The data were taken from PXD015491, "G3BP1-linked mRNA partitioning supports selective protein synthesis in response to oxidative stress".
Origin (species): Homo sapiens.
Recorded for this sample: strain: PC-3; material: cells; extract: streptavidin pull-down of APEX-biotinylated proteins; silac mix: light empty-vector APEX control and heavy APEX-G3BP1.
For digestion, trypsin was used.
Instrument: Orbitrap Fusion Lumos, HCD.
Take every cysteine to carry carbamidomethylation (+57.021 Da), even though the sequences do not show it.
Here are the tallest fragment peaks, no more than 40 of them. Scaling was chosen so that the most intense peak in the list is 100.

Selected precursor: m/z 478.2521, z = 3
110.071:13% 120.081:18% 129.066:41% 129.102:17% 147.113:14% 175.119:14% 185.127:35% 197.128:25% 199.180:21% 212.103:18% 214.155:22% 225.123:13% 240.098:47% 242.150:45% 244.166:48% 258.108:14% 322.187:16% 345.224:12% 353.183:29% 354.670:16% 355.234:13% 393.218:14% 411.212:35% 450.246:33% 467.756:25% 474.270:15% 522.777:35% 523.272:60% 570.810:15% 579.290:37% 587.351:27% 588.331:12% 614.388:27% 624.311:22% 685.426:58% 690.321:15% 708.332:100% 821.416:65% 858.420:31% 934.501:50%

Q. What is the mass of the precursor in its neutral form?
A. The m/z less the proton mass (1.00728), all multiplied by 3, is 1431.734 Da.

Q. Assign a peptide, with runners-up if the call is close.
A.
#1 EQLQLLEEQHR(+10) (confidence 99%)

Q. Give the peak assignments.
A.
* 110.071 = immonium H
* 185.127 = y1
* 214.155 = internal-QL-CO
* 240.098 = b2-H2O
* 242.150 = internal-QL
* 258.108 = b2
* 322.187 = y2
* 353.183 = b3-H2O
* 354.670 = y5(2+)
* 355.234 = internal-LQL
* 411.212 = y6(2+)
* 450.246 = y3
* 467.756 = y7(2+)
* 522.777 = y8-H2O(2+)
* 523.272 = y8-NH3(2+)
* 579.290 = y4
* 588.331 = y9(2+)
* 690.321 = y5-H2O
* 708.332 = y5
* 821.416 = y6
* 934.501 = y7

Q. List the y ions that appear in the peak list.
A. y1, y2, y3, y4, y5, y6, y7 and y9.

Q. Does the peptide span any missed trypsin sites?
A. Missed sites: 0.

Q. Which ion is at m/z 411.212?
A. m/z 411.212: y6(2+), the last 6 residues (LEEQHR), charge 2+.

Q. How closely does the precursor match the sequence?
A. That is an error of -0.1 ppm, since the calculated m/z is 478.2521.